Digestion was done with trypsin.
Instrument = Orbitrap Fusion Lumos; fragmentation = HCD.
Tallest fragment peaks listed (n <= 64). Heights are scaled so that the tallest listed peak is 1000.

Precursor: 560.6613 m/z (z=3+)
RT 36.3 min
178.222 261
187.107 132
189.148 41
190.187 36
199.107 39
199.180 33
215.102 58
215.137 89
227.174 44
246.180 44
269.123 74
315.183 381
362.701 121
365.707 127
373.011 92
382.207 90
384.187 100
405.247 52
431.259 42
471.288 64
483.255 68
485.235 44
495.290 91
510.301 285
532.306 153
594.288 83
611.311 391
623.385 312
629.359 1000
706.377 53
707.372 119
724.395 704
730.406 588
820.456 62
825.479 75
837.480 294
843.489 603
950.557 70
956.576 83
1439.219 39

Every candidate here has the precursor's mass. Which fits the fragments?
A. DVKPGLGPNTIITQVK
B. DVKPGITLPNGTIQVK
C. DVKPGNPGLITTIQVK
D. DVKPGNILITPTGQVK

Option D: DVKPGNILITPTGQVK. Matches (b and y ions) = 2 for A, 2 for B, 3 for C and 15 for D.

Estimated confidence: very strong, 99%
Ion assignments:
| m/z | ion |
|---|---|
| 246.180 | y2 |
| 431.259 | y4 |
| 532.306 | y5 |
| 629.359 | y6 |
| 315.183 | y6(2+) |
| 730.406 | y7 |
| 365.707 | y7(2+) |
| 843.489 | y8 |
| 956.576 | y9 |
| 215.102 | b2 |
| 611.311 | b6 |
| 724.395 | b7 |
| 362.701 | b7(2+) |
| 837.480 | b8 |
| 950.557 | b9 |
| 825.479 | y8-H2O |
| 594.288 | b6-NH3 |
| 707.372 | b7-NH3 |
| 820.456 | b8-NH3 |
| 187.107 | a2 |
| 199.107 | internal TP |
| 199.180 | internal IL-CO |
| 215.137 | internal IT |
| 227.174 | internal IL |
| 269.123 | internal PGN |
| 382.207 | internal PGNI |
| 384.187 | internal PTGQ |
| 483.255 | internal PTGQV |
| 495.290 | internal PGNIL |